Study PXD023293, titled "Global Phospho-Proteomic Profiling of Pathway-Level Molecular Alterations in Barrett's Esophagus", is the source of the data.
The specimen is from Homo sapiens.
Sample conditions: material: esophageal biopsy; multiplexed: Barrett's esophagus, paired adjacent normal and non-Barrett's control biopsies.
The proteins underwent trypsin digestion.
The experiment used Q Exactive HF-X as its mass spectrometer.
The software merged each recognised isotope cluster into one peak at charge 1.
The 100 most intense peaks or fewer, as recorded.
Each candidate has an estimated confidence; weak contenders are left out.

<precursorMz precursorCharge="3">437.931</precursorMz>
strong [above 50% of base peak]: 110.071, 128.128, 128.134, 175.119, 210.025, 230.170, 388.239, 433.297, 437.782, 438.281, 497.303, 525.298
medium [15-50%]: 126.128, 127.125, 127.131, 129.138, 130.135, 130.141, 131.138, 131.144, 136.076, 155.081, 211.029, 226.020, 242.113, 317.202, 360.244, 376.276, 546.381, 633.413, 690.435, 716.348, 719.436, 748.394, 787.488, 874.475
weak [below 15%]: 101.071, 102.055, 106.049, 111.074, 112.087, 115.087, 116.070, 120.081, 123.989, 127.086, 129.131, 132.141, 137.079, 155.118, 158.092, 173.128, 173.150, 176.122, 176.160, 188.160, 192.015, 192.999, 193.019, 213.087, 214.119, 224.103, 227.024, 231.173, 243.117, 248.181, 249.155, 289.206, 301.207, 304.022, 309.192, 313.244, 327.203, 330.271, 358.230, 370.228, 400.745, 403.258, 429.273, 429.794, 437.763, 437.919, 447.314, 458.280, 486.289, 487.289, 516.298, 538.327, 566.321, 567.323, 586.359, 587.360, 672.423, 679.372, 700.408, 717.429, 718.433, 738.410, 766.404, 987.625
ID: (tmt)-SAHPGSLGK(tmt) - almost certain
PTMs: a TMT 6/10/11-plex tag on the N-terminus and a TMT 6/10/11-plex tag on K9; Molecular formula: C52[13C]8H100N14[15N]2O16; Matched intensity: 65%; Backbone bonds with an ion: 8 of 8; Protein match: Protein Shroom2 (SHROOM2, Q13796); Residues whose order the peaks leave open: none
What each peak is: reporter ion at 128.134; b3 at 525.298; b2 at 388.239; y2 at 433.297; tag ion at 230.170; imm(H) at 110.071; a3 at 497.303; reporter ion at 128.128; reporter ion at 130.141; reporter ion at 127.125; y5 at 690.435; reporter ion at 127.131; reporter ion at 130.135; reporter ion at 129.138; reporter ion at 126.128; reporter ion at 131.138; reporter ion at 131.144; y4 at 633.413; a2 at 360.244; b1 at 317.202; internal PG at 155.081; y1 at 376.276; internal PGS at 242.113; y3 at 546.381; y6 at 787.488; b6-18 at 748.394; internal PGS-18 at 224.103; b5 at 679.372; internal PG-28 at 127.086; tag ion+i at 231.173; b2-18 at 370.228; reporter ion at 129.131; a6 at 738.410; a1 at 289.206; y5-18 at 672.423; imm(H)+i at 111.074; b6 at 766.404; reporter ion+i at 132.141; internal PGS+i at 243.117